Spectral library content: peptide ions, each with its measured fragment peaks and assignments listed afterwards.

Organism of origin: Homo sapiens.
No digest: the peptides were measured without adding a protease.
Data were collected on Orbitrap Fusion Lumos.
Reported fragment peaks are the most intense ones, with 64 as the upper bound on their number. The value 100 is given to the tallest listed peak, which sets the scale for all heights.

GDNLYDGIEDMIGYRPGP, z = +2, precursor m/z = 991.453
136.075 = 3 <imm. Y>;
173.091 = 4 <y2>;
200.139 = 4;
259.103 = 3 <a3>;
270.144 = 16 <y3>;
287.098 = 23 <b3>;
355.162 = 4;
372.187 = 23 <a4>;
400.181 = 25 <b4>;
426.245 = 18 <y4>;
518.221 = 11;
535.250 = 5 <a5>;
546.219 = 10 <b5-NH3>;
563.246 = 6 <b5>;
589.309 = 11 <y5>;
596.279 = 3;
633.251 = 3;
646.330 = 90 <y6>;
658.186 = 3;
661.252 = 9;
759.411 = 30 <y7>;
761.759 = 3;
777.390 = 5;
803.354 = 5;
813.338 = 6;
826.888 = 3;
831.356 = 10 <b8-NH3>;
848.373 = 4 <b8>;
852.925 = 3;
890.452 = 32 <y8>;
924.003 = 3;
955.257 = 4;
977.719 = 3;
1005.479 = 32 <y9>;
1051.277 = 3;
1113.867 = 4;
1116.516 = 5 <y10-H2O>;
1117.689 = 4;
1134.521 = 100 <y10>;
1178.506 = 4;
1221.380 = 5;
1247.611 = 13 <y11>;
1280.882 = 3;
1281.644 = 6;
1284.010 = 4;
1301.045 = 4;
1304.628 = 86 <y12>;
1309.601 = 4;
1382.709 = 4;
1401.648 = 5 <y13-H2O>;
1419.653 = 81 <y13>;
1421.672 = 7;
1510.232 = 4;
1582.711 = 54 <y14>;
1584.706 = 9;
1613.463 = 4;
1659.010 = 4;
1712.749 = 16 <b15>;
1767.388 = 4;
1861.026 = 4;
1885.076 = 6;
1897.260 = 4;
1936.976 = 5;
1947.258 = 4
Conf.: confident, 99%

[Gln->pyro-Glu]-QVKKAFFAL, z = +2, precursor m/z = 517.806
110.071 = 1;
120.081 = 11 <imm. F>;
129.102 = 18;
132.102 = 6 <y1>;
136.076 = 3;
166.086 = 2;
173.092 = 4;
183.112 = 2 <a2>;
189.086 = 2;
191.118 = 2;
201.087 = 6;
203.139 = 9 <y2>;
213.087 = 1;
217.082 = 2;
219.113 = 4;
226.155 = 1;
267.149 = 1;
302.135 = 1;
311.145 = 2;
343.205 = 1 <b6(2+)>;
350.206 = 1 <y3>;
366.181 = 1 <internal-AFF>;
416.739 = 2 <b7(2+)>;
454.264 = 1;
467.297 = 1 <b4>;
538.335 = 3 <b5>;
565.312 = 1;
567.349 = 2;
598.297 = 3;
603.389 = 1;
609.374 = 1;
614.362 = 1;
635.373 = 1;
657.031 = 1;
657.365 = 1;
657.410 = 3 <a6>;
685.403 = 8 <b6>;
693.408 = 3;
696.405 = 3 <y6>;
728.443 = 4;
732.429 = 10;
756.440 = 8;
787.449 = 1;
804.474 = 14 <a7>;
815.458 = 2;
824.500 = 2 <y7>;
830.490 = 4;
832.470 = 15 <b7>;
835.471 = 1;
858.485 = 4;
875.510 = 44 <a8>;
903.508 = 19 <b8>;
921.518 = 6;
988.595 = 5;
1034.601 = 100 <prec>;
1258.697 = 2;
1329.776 = 6;
1357.772 = 5;
1442.860 = 2;
1467.835 = 1;
1470.854 = 4;
1665.940 = 1;
1786.011 = 2;
1814.017 = 2
Conf.: confident, 99%

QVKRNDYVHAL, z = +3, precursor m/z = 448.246
110.071 = 26 <imm. H>;
129.102 = 3;
132.102 = 11 <y1>;
136.075 = 3 <imm. Y>;
139.073 = 4;
157.133 = 3;
182.128 = 3;
183.112 = 4;
197.944 = 2;
200.139 = 4 <a2>;
203.139 = 14 <y2>;
209.103 = 2 <internal-HA>;
227.113 = 2;
291.930 = 11;
309.941 = 2;
340.197 = 6 <y3>;
362.198 = 4 <b6-H2O(2+)>;
369.944 = 3;
439.265 = 2 <y4>;
479.266 = 5;
492.751 = 3;
547.796 = 9;
553.776 = 2;
561.793 = 18 <b9-H2O(2+)>;
597.314 = 3 <b10-H2O(2+)>;
602.330 = 4 <y5>;
606.323 = 3 <b10(2+)>;
724.375 = 10 <b6-NH3>;
776.401 = 4;
859.442 = 3;
886.452 = 14 <b7-H2O>;
887.436 = 4 <b7-NH3>;
895.511 = 8;
913.460 = 7;
951.545 = 6;
958.514 = 26;
968.480 = 3;
975.531 = 5 <a8>;
985.519 = 51 <b8-H2O>;
986.509 = 12 <b8-NH3>;
1003.528 = 10 <b8>;
1006.585 = 16;
1054.589 = 7;
1082.586 = 19;
1094.581 = 30;
1095.570 = 58;
1099.613 = 8;
1112.594 = 5 <a9>;
1115.594 = 15 <y9>;
1122.576 = 58 <b9-H2O>;
1123.567 = 86 <b9-NH3>;
1140.588 = 23 <b9>;
1165.616 = 7;
1166.601 = 5;
1182.653 = 7;
1193.612 = 17 <b10-H2O>;
1194.605 = 18 <b10-NH3>;
1210.634 = 11;
1211.614 = 21;
1212.619 = 28;
1214.663 = 4 <y10>;
1229.639 = 3;
1307.682 = 8;
1324.699 = 100
Conf.: confident, 99%